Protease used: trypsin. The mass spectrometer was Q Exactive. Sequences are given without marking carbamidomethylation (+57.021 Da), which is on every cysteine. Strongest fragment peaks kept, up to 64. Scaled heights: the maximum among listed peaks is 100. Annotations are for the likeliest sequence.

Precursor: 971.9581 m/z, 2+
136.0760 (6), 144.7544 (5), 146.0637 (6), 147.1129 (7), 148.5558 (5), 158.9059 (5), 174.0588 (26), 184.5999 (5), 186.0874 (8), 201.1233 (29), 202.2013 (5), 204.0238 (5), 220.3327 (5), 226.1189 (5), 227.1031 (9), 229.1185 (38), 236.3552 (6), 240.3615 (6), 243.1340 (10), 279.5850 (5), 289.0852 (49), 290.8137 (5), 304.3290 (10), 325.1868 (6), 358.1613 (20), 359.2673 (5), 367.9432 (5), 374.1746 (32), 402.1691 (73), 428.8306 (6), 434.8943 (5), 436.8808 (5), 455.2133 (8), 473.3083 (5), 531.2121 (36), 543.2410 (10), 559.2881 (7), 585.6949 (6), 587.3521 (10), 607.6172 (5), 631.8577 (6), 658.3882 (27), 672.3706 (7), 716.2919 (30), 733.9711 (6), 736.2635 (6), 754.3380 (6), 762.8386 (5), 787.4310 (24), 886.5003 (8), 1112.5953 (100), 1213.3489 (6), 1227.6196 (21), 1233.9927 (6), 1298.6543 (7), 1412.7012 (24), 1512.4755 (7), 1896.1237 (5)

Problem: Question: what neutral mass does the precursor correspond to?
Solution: M = (m/z − 1.00728) × 2 = 1941.902 Da.

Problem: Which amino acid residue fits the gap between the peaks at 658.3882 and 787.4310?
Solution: The distance between the peaks is 129.0428, which fits the residue mass of glutamate (E), 129.0426.

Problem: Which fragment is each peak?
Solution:
- a1, 146.0637
- y1, 147.1129
- b1, 174.0588
- internal-NA, 186.0874
- internal-DL-CO, 201.1233
- internal-PE, 227.1031
- internal-DL, 229.1185
- internal-LE, 243.1340
- b2, 289.0852
- internal-DLE, 358.1613
- y3, 359.2673
- a3, 374.1746
- b3, 402.1691
- internal-PEVE, 455.2133
- y4, 473.3083
- b4, 531.2121
- y6, 587.3521
- y7, 658.3882
- b6, 716.2919
- y8, 787.4310
- y9, 886.5003
- y11, 1112.5953
- y12, 1227.6196
- y13, 1298.6543
- y14, 1412.7012

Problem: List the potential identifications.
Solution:
1) (+42.01)-MDLENADPEVEAGGNVLK (99%)

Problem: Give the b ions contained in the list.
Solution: b1, b2, b3, b4 and b6.

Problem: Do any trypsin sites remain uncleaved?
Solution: Zero.